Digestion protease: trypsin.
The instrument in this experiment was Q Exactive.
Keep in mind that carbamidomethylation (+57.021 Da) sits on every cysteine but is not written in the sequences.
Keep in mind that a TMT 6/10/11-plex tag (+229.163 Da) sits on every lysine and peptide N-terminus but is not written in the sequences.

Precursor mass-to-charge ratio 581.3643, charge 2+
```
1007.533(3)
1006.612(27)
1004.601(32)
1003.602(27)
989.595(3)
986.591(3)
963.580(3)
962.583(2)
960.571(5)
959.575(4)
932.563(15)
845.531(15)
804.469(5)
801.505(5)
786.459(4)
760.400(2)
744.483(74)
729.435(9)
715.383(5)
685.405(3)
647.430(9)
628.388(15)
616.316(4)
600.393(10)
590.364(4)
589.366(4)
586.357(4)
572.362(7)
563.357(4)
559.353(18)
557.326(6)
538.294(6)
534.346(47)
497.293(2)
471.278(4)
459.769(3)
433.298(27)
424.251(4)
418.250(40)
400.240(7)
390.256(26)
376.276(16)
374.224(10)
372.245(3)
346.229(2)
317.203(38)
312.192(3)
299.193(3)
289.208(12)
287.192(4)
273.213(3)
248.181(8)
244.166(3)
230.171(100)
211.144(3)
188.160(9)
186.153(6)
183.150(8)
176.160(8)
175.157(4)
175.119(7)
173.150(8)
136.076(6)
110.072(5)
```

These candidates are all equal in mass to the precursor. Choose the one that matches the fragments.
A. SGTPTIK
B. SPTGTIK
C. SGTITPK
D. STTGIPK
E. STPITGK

Answer: E

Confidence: almost certain, 99%
Assigned peaks:
mz,ion
183.150,int PI-CO
211.144,int PI
230.171,cleaved tag
289.208,a1
312.192,int TPI
317.203,b1
376.276,y1
390.256,a2
400.240,b2-H2O
418.250,b2
433.298,y2
497.293,b3-H2O
534.346,y3
572.362,precursor-H2O²⁺
600.393,a4
628.388,b4
647.430,y4
729.435,b5
744.483,y5
786.459,b6
845.531,y6